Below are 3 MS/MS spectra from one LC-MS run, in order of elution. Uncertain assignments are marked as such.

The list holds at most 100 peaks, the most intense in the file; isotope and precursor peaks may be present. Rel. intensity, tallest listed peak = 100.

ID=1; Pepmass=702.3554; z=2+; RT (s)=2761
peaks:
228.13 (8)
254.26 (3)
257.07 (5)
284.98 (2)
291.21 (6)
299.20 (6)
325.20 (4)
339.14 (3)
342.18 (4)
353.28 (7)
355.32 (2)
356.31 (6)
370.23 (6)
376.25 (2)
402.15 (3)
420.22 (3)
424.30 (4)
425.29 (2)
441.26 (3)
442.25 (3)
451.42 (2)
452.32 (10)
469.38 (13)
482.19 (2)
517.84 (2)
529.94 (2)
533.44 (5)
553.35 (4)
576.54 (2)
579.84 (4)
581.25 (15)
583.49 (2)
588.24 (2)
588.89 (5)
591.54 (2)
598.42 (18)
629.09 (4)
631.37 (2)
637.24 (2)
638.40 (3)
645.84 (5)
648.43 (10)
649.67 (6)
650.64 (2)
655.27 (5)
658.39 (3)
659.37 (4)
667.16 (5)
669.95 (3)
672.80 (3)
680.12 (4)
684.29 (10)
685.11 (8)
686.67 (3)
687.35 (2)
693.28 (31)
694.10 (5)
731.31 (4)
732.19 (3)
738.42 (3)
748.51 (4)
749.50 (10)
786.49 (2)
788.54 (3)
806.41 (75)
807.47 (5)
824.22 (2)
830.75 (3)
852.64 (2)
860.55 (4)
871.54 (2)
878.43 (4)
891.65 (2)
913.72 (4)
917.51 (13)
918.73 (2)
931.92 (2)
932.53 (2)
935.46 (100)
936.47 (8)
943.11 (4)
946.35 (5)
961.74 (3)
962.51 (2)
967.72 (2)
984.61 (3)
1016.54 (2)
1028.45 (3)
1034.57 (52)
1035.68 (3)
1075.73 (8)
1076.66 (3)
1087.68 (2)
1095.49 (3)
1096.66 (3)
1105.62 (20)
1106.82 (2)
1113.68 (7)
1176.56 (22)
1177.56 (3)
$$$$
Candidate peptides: not identified
Neutral mass: 1402.696 Da

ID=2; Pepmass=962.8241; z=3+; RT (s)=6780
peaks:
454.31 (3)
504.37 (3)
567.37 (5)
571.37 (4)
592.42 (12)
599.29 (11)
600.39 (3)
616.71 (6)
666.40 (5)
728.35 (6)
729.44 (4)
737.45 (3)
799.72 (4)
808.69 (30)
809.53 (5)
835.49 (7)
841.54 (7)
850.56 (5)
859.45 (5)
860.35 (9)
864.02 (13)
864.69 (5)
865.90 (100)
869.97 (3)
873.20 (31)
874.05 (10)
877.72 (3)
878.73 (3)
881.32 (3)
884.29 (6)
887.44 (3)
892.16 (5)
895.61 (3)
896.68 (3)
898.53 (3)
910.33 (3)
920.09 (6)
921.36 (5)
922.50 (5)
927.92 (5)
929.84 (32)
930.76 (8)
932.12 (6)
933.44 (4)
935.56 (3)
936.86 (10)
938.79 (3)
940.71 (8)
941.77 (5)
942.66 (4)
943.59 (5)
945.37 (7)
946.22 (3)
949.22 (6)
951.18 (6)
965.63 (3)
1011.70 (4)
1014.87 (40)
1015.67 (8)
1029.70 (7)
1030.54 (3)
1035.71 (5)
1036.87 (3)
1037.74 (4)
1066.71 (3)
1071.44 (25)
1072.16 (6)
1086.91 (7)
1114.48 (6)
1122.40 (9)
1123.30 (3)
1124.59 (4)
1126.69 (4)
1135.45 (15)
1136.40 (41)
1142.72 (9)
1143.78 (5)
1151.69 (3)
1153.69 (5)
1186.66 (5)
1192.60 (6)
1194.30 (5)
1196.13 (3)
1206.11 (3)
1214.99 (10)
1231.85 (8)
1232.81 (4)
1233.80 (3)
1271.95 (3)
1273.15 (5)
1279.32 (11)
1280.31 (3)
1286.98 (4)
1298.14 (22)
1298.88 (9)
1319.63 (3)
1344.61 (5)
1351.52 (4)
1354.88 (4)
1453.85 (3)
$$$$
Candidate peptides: {"EYPNIEIVAIEPEASPVLSGGEPGPH[+57.0215]K": 0.65, "none of these": 0.35}
Neutral mass: 2885.450 Da
Peaks accounted for: 504.37 is b4; 592.42 is y5; 599.29 is b5-H2O; 808.69 is y16²⁺; 835.49 is y8; 859.45 is b7; 864.02 is y17-H2O²⁺; 865.90 is y25³⁺; 873.20 is y17²⁺; 922.50 is y9; 929.84 is y18²⁺; 940.71 is b8-H2O; 941.77 is b8-H2O iso1; 1014.87 is y20²⁺; 1029.70 is b9; 1030.54 is b9 iso1; 1035.71 is y10; 1036.87 is y10 iso1; 1071.44 is y21²⁺; 1135.45 is y22²⁺; 1142.72 is b10; 1143.78 is b10 iso1; 1231.85 is y12; 1232.81 is y12 iso1; 1298.14 is y25²⁺

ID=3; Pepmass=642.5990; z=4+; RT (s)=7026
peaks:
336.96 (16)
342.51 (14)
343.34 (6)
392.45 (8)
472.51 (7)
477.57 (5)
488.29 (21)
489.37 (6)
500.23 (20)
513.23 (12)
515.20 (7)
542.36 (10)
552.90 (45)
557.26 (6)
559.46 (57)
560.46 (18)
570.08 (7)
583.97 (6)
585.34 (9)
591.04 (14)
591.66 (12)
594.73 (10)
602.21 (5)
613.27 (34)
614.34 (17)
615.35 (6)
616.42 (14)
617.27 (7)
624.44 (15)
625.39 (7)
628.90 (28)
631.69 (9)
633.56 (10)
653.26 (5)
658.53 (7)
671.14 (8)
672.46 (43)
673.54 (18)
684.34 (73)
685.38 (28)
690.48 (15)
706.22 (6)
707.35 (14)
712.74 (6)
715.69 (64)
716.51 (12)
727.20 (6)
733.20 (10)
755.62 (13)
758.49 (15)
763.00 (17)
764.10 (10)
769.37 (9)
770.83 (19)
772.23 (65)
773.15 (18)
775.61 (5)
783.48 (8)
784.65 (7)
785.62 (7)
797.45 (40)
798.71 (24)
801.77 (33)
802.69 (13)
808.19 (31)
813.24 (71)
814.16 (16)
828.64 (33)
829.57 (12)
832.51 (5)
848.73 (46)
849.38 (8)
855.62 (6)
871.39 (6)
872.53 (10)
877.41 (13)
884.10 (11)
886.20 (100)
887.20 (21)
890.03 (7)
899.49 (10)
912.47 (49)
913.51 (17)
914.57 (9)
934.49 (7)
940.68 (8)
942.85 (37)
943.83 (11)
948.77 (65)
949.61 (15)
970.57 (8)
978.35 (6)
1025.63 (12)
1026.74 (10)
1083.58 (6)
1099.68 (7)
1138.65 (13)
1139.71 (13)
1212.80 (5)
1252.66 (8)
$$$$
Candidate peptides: {"M[+15.9949]E[-18.0106]LQLAIDLLNKEDAAELANKVK": 0.80, "none of these": 0.20}
Neutral mass: 2566.367 Da
Peaks accounted for: 336.96 is y6²⁺; 488.29 is y4; 489.37 is y4 iso1; 500.23 is b4; 542.36 is y5-NH3; 552.90 is y15³⁺; 559.46 is y5; 560.46 is y5 iso1; 613.27 is b5; 614.34 is b5 iso1; 658.53 is y12²⁺; 672.46 is y6; 673.54 is y6 iso1; 684.34 is b6; 685.38 is b6 iso1; 715.69 is y13²⁺; 755.62 is b13²⁺; 772.23 is y14²⁺; 783.48 is y7-H2O; 797.45 is b7; 813.24 is b14²⁺; 828.64 is y15²⁺; 848.73 is b15²⁺; 872.53 is y8; 884.10 is b16²⁺; 886.20 is y16²⁺; 912.47 is b8; 913.51 is b8 iso1; 942.85 is y17²⁺; 948.77 is b17²⁺; 978.35 is y18²⁺; 1025.63 is b9 or y19-H2O²⁺; 1138.65 is b10; 1252.66 is b11

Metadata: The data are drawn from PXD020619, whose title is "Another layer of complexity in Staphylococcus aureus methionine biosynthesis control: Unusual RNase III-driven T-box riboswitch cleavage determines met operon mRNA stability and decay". The sample under study is from Staphylococcus aureus subsp. aureus str. Newman. The sample: strain: Newman; material: cells; medium: chemically defined medium without methionine; treatment: methionine addition after methionine deprivation; dose: 10 mM methionine; time: 60 min after methionine addition; method: Orbitrap Elite, label-free. The peptides result from digestion with trypsin. Fragmentation used: CID. Fragments were measured at unit resolution, so match them within 0.5 m/z.